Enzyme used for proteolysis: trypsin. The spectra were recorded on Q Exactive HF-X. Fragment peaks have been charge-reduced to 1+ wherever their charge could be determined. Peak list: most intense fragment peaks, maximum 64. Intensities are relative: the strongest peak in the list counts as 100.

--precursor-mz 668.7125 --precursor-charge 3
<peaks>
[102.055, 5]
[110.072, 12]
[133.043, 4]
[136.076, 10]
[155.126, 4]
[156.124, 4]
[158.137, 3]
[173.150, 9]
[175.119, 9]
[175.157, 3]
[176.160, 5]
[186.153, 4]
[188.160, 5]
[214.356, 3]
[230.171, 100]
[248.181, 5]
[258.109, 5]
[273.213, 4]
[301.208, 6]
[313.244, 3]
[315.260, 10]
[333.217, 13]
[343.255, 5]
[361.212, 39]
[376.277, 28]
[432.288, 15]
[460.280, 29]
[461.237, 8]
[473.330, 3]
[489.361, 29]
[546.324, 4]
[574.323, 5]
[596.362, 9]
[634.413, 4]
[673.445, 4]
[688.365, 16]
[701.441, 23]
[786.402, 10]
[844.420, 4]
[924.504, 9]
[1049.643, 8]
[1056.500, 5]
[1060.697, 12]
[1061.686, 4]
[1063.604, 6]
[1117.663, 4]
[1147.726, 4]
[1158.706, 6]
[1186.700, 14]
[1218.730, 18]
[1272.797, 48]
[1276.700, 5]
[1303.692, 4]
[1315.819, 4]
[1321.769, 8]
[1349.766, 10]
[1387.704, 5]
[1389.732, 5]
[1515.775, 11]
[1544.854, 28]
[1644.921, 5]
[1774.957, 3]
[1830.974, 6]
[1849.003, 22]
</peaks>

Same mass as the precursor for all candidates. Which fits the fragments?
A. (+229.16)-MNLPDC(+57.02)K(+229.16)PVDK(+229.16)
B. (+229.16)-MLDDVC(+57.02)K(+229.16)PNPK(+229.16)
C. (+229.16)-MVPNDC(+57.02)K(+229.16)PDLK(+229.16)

(+229.16)-MVPNDC(+57.02)K(+229.16)PDLK(+229.16), listed as C. b and y ions matched to peaks: 2 for A, 3 for B and 10 for C.

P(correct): 0.99
Peak assignments: immonium C(cam) at 133.043 | tag ion at 230.171 | a(1) at 333.217 | b(1) at 361.212 | y(1) at 376.277 | a(2) at 432.288 | b(2) at 460.280 | y(2) at 489.361 | y(4) at 701.441 | b(5) at 786.402 | internal PNDC(+57.02)K(+229.16) at 844.420 | y(6) at 1218.730 | b(7) at 1303.692 | b(9) at 1515.775 | y(9) at 1544.854